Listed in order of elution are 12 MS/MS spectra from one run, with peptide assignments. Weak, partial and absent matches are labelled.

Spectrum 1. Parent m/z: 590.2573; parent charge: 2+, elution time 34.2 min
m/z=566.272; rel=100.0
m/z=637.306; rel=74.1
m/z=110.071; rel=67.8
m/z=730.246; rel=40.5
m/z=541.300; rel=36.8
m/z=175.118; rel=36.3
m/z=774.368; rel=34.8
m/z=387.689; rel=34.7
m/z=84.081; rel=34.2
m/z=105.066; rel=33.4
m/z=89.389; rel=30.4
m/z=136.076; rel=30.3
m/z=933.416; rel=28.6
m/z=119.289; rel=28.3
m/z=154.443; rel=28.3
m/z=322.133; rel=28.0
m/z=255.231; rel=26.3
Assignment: SC[+57.0215]GTHAPYMR (fair)
Measured neutral mass: 1178.500 Da
Fragment annotation:
  175.12 y1
  566.27 y4
  637.31 y5
  774.37 y6
  387.69 y6²⁺
  110.07 H immonium
  136.08 Y immonium

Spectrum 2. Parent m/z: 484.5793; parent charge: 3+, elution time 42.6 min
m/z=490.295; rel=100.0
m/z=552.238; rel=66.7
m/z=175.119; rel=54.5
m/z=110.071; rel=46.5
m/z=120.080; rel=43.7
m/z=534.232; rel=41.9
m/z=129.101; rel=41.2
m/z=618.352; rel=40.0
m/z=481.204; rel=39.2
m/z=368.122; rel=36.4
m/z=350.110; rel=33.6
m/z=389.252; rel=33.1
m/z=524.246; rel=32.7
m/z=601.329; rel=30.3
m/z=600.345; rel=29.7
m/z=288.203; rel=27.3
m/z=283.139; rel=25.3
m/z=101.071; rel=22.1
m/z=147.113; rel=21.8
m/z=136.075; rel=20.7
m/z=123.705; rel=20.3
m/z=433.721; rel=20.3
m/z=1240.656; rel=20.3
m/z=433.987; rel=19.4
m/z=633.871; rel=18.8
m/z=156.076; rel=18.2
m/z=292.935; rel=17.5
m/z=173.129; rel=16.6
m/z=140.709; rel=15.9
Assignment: DN[+0.9840]HLAPGQQTTLR (good)
Intensity explained: 69%
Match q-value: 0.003
Measured neutral mass: 1450.716 Da
Fragment annotation:
  175.12 y1
  288.20 y2
  389.25 y3
  490.30 y4
  618.35 y5
  368.12 b3
  481.20 b4
  552.24 b5
  600.35 y5-H2O
  601.33 y5-NH3
  350.11 b3-H2O
  534.23 b5-H2O
  524.25 a5
  283.14 int. PGQ
  101.07 Q immonium
  110.07 H immonium

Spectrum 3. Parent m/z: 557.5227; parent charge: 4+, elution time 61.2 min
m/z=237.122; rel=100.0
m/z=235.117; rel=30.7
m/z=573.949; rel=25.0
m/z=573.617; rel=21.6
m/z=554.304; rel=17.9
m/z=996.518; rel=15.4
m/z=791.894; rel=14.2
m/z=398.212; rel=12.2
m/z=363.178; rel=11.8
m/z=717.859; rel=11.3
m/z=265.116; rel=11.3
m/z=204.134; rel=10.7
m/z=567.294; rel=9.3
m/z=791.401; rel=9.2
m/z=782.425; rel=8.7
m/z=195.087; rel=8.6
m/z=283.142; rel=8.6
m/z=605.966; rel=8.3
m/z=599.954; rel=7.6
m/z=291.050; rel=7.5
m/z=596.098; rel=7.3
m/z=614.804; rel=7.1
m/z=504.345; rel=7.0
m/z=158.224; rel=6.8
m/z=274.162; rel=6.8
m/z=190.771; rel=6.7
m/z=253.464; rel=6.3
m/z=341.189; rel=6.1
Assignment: TYFPHFDVSHGSAQVK[+27.9949]GHGK (good)
Intensity explained: 74%
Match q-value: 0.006
Measured neutral mass: 2226.062 Da
Fragment annotation:
  204.13 y2
  341.19 y3
  398.21 y4
  554.30 y5
  996.52 y10
  567.29 y11²⁺
  717.86 y14²⁺
  791.40 y15²⁺
  573.62 y16³⁺
  605.97 y17³⁺
  265.12 b2
  237.12 a2
  195.09 int. HG
  235.12 int. PH
  573.95 y16³⁺ 13C

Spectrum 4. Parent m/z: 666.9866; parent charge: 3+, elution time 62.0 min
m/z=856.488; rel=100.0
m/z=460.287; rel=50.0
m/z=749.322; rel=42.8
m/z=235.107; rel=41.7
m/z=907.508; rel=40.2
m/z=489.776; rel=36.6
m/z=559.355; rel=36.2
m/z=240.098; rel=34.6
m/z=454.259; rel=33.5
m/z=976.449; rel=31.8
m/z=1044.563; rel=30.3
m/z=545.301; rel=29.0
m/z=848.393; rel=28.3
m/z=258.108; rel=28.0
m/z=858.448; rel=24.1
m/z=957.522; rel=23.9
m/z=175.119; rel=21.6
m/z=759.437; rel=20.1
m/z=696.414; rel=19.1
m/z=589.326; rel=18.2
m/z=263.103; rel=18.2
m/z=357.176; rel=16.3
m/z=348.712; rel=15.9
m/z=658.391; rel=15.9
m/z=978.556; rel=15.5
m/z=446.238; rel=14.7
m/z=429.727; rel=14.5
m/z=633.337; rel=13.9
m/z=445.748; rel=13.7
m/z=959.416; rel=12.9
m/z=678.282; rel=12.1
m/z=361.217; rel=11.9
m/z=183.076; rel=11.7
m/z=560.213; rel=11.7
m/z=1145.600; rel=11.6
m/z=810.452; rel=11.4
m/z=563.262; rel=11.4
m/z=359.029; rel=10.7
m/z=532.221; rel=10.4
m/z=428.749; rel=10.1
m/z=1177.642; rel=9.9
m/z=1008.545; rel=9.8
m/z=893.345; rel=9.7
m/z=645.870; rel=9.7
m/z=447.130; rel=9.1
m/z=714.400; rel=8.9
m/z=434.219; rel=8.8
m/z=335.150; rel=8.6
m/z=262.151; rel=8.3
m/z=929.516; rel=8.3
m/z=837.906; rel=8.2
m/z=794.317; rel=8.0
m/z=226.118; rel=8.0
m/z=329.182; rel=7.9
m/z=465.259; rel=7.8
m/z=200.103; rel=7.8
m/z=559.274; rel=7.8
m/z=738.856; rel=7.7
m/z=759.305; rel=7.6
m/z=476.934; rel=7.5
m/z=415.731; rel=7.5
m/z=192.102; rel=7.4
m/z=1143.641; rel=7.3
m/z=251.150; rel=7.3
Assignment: DFASC[+47.9847]HLAQAPNHVVVSR (good)
Intensity explained: 38%
Measured neutral mass: 1997.938 Da
Fragment annotation:
  175.12 y1
  262.15 y2
  361.22 y3
  460.29 y4
  559.36 y5
  696.41 y6
  348.71 y6²⁺
  810.45 y7
  907.51 y8
  454.26 y8²⁺
  978.56 y9
  489.78 y9²⁺
  1177.64 y11
  589.33 y11²⁺
  645.87 y12²⁺
  714.40 y13²⁺
  263.10 b2
  893.35 b8
  445.75 y8-NH3²⁺
  235.11 a2
  447.13 int. ASC[+47.9847]H

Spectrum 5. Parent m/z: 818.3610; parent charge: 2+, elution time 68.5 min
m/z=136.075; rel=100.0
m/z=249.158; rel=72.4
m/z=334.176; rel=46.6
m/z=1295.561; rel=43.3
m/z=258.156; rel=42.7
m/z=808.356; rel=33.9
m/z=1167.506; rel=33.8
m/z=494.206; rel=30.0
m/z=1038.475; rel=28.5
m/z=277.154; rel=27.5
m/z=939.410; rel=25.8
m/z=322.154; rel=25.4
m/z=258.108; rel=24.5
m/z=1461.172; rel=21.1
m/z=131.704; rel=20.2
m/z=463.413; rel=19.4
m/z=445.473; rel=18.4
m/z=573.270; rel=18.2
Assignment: YLGAEYMQSVGN[+0.9840]M[+15.9949]R (good)
Intensity explained: 80%
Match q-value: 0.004
Measured neutral mass: 1634.707 Da
Fragment annotation:
  322.15 y2
  494.21 y4
  808.36 y7
  939.41 y8
  277.15 b2
  334.18 b3
  258.16 y2-CH4SO
  1167.51 y10-CH4SO
  1295.56 y12-CH4SO
  249.16 a2
  258.11 int. GAE
  136.08 Y immonium

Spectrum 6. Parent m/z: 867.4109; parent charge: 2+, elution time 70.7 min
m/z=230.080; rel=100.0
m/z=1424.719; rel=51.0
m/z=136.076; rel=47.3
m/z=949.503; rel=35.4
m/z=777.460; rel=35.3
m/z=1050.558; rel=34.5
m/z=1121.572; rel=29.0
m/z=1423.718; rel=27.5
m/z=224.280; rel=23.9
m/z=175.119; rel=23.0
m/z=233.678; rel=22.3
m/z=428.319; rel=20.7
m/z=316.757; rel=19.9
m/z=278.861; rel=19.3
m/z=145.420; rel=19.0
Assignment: YM[+15.9949]SGGTATGDAIAFTVR (good)
Intensity explained: 40%
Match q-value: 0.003
Measured neutral mass: 1732.807 Da
Fragment annotation:
  175.12 y1
  777.46 y7
  949.50 y9
  1050.56 y10
  1423.72 y15
  136.08 Y immonium

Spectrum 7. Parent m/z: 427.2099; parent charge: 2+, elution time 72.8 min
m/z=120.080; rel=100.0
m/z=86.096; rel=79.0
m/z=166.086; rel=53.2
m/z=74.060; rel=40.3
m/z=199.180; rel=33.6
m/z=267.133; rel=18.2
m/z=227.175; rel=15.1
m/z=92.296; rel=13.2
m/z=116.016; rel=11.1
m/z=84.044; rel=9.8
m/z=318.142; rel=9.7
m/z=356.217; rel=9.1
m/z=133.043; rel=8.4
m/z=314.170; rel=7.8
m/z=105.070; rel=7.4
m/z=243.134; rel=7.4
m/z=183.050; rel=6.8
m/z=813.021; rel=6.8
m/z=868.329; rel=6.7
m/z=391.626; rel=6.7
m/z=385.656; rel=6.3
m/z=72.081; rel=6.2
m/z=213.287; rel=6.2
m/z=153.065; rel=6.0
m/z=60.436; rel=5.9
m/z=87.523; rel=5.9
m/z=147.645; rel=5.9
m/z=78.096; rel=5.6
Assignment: LLEAC[+57.0215]TF (good)
Intensity explained: 77%
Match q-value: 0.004
Measured neutral mass: 852.405 Da
Fragment annotation:
  166.09 y1
  267.13 y2
  227.18 b2
  356.22 b3
  199.18 a2
  243.13 int. LE
  314.17 int. LEA
  74.06 T immonium
  84.04 E-H2O immonium
  86.10 L/I immonium
  120.08 F immonium
  133.04 C(cam) immonium

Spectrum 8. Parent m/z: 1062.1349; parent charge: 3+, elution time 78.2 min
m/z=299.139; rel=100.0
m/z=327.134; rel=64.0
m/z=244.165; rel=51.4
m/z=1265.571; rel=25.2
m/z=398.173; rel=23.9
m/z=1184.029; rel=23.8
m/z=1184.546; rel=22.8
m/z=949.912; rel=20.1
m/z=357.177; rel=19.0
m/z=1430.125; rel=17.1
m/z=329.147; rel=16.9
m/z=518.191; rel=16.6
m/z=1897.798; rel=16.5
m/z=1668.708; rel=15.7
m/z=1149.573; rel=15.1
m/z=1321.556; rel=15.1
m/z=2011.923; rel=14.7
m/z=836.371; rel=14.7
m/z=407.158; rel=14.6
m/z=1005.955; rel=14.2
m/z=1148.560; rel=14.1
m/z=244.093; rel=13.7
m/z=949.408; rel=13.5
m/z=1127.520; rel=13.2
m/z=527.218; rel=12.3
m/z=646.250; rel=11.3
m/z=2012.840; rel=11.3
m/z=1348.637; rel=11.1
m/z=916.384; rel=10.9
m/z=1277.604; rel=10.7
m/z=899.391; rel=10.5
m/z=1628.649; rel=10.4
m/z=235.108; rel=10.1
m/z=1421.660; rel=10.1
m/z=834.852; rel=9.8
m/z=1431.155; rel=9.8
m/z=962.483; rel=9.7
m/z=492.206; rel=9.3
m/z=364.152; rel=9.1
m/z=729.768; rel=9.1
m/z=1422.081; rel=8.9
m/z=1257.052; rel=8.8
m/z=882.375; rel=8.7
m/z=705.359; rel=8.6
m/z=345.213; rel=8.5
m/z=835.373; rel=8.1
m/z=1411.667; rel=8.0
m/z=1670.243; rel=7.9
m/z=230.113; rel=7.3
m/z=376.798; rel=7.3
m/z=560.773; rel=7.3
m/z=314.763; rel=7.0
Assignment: YYAEQYNEILTQC[+57.0215]C[+57.0215]AEADKESC[+57.0215]LTPK (firm)
Intensity explained: 69%
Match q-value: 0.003
Measured neutral mass: 3183.383 Da
Fragment annotation:
  244.17 y2
  345.21 y3
  705.36 y6
  962.48 y8
  1148.56 y10
  1277.60 y11
  1348.64 y12
  1668.71 y14
  834.85 y14²⁺
  1897.80 y16
  949.41 y16²⁺
  1005.96 y17²⁺
  1184.03 y20²⁺
  1265.57 y21²⁺
  327.13 b2
  398.17 b3
  527.22 b4
  1257.05 y21-NH3²⁺
  299.14 a2
  230.11 int. TQ
  235.11 int. YA
  244.09 int. NE
  329.15 int. AEQ
  357.18 int. NEI
  364.15 int. YAE
  407.16 int. YNE
  492.21 int. YAEQ
  949.91 y16²⁺ 13C
  1149.57 y10 13C

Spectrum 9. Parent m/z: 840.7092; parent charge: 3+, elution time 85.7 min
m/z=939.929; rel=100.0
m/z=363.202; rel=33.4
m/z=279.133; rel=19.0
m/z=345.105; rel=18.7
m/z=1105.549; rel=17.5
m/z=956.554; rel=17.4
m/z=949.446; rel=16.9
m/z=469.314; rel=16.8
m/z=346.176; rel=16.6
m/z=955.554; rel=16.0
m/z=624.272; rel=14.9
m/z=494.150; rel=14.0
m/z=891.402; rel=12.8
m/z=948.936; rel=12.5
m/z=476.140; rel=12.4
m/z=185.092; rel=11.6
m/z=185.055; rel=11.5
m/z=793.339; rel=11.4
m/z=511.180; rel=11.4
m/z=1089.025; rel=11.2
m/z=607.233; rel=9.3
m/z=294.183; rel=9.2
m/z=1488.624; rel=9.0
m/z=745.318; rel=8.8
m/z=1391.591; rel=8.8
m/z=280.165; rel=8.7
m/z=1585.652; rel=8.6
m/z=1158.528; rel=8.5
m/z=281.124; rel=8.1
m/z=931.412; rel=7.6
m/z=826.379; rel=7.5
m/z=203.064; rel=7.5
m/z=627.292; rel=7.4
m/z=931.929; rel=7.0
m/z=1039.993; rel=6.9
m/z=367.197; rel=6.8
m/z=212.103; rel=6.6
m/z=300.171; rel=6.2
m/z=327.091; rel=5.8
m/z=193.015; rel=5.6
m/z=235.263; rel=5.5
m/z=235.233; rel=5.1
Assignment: DDNPSLPPFERPEAEAMC[+57.0215]TS[-18.0106]FK (speculative)
Measured neutral mass: 2519.106 Da
Fragment annotation:
  294.18 y2
  363.20 y3
  624.27 y5
  891.40 y15²⁺
  939.93 y16²⁺
  1039.99 y18²⁺
  345.11 b3
  948.94 b17²⁺
  346.18 y3-NH3
  1391.59 y12-NH3
  931.41 y16-NH3²⁺
  327.09 b3-H2O
  511.18 b5-H2O
  203.06 a2
  185.09 int. PS
  212.10 int. NP
  949.45 b17²⁺ 13C

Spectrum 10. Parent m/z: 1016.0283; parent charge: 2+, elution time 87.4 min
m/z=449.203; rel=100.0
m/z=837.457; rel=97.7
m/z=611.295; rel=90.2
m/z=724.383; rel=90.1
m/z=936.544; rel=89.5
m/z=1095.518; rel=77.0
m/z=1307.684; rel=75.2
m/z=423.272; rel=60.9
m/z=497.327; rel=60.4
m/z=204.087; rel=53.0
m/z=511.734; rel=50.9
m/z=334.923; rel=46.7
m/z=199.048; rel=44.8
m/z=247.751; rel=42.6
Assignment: LLSHC[+57.0215]LLVTLASHHPADF (good)
Intensity explained: 63%
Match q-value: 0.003
Measured neutral mass: 2030.042 Da
Fragment annotation:
  449.20 y4
  1095.52 y10
  1307.68 y12
  611.30 b5
  724.38 b6
  837.46 b7
  936.54 b8

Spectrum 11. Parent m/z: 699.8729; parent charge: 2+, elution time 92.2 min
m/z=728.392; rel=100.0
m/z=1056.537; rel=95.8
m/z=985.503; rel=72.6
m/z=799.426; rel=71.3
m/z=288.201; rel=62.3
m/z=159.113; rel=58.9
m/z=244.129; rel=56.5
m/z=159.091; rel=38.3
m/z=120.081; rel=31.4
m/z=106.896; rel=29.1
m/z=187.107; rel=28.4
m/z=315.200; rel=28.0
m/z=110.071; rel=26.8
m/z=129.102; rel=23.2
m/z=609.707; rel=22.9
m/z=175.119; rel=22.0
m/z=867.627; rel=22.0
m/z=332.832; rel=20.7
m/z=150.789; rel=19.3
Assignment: SVGVAWAPLDDLR (firm)
Intensity explained: 73%
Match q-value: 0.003
Measured neutral mass: 1397.731 Da
Fragment annotation:
  175.12 y1
  288.20 y2
  728.39 y6
  799.43 y7
  985.50 y8
  1056.54 y9
  187.11 b2
  244.13 b3
  159.11 a2
  159.09 W immonium

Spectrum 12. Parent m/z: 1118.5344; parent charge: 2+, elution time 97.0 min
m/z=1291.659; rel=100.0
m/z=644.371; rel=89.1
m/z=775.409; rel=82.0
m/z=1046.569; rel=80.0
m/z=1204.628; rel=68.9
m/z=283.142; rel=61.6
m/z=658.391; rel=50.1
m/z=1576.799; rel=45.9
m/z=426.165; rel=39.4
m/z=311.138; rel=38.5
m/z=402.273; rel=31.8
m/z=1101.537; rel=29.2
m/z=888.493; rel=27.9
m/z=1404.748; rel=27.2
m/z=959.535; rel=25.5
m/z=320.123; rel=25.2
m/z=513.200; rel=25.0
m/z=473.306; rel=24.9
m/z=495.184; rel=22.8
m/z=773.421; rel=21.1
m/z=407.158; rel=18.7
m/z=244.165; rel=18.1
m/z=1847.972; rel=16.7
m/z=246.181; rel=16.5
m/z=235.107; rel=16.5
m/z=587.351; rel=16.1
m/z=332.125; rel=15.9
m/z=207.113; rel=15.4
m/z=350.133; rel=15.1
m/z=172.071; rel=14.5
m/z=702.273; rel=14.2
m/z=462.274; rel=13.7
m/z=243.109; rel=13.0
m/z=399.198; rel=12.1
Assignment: YFDSFGDLSSASAIMGNAK[+27.9949]VK (good)
Intensity explained: 86%
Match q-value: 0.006
Measured neutral mass: 2235.054 Da
Fragment annotation:
  246.18 y2
  402.27 y3
  473.31 y4
  587.35 y5
  644.37 y6
  775.41 y7
  888.49 y8
  959.54 y9
  1046.57 y10
  1204.63 y12
  1291.66 y13
  1404.75 y14
  1576.80 y16
  311.14 b2
  426.17 b3
  513.20 b4
  495.18 b4-H2O
  283.14 a2
  172.07 int. GN
  207.11 int. SF-CO
  235.11 int. SF
  243.11 int. GNA
  320.12 int. FGD
  332.13 int. FDS-H2O
  350.13 int. FDS
  399.20 int. GNAK[+27.9949]
  407.16 int. DSFG

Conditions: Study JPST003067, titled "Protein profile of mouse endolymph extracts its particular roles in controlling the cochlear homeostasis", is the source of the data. The sample was obtained from Mus musculus. Sample details: strain: C57BL/6J. Proteins were cut into peptides with trypsin. Data acquired on Q Exactive.